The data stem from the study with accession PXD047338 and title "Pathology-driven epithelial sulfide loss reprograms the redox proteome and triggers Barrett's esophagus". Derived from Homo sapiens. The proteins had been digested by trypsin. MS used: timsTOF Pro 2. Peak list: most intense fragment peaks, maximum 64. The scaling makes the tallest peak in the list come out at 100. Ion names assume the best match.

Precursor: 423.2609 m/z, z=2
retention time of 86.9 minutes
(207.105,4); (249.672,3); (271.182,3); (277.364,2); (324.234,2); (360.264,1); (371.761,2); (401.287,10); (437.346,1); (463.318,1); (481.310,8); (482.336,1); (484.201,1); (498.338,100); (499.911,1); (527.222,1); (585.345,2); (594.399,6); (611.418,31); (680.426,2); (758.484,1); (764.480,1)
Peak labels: 401.287: y3 +LIR; 498.338: y4 +P; 249.672: y4 2+; 611.418: y5 +L; 758.484: y6 +F; 481.310: y4-NH3; 594.399: y5-NH3
Possible peptides:
1. SFLPLIR - likely, 70%
2. SFIPLLR - unlikely, 25%
Leucine and isoleucine cannot be told apart here.